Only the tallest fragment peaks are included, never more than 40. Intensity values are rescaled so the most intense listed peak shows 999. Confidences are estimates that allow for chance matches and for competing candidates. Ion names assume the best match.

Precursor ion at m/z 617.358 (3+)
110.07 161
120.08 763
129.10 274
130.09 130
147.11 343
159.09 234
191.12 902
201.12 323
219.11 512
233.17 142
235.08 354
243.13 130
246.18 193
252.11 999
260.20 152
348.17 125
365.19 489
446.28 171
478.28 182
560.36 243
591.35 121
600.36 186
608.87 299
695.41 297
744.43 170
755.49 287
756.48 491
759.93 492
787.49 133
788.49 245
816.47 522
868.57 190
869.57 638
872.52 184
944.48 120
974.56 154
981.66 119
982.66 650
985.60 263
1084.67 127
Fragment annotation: 147.11 y1 +K | 246.18 y2 +V | 744.43 y7 | 872.52 y8 +K | 985.60 y9 +L | 1084.67 y10 +V | 695.41 y13++ +AAY | 759.93 y14++ +E | 816.47 y15++ +L | 219.11 b2 +AF | 129.10 y1-H2O | 130.09 y1-NH3 | 191.12 a2 | 120.08 imm. F
Best candidate: AFLEAAYVLKNGDIVVK (very high)
Modified residues: none; Chemical formula: C87H140N20O24; Monoisotopic mass: 1849.0349 Da; Backbone bonds with an ion: 9 of 16; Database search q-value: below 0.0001; Protein: Tungsten containing formylmethanofuran dehydrogenase, subunit A (fwdA, Q6LXU8); Taxon: Methanococcus maripaludis; Neutral mass: 1849.052 Da; Residues whose order the peaks leave open: A1-F2, A5-Y7, N11-V15
Apparently also in the isolation window: NHILPVIWLK/2 at m/z 616.88, with 252.11 b2 | 260.20 y2 | 365.19 b3 | 446.28 y3 | 478.28 b4 | 755.49 y6 | 787.49 b7 | 868.57 y7 | 981.66 y8

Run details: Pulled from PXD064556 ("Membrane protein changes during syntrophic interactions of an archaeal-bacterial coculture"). Species listed for the study: Nitratidesulfovibrio vulgaris str. Hildenborough and Methanococcus maripaludis S2. The sample: treatment: monoculture; material: whole cells; medium: CCMA medium, anaerobic, 37 °C; time: stationary phase. Protein cleavage by trypsin. Instrument used: Orbitrap Exploris 480. Fragmentation used: HCD.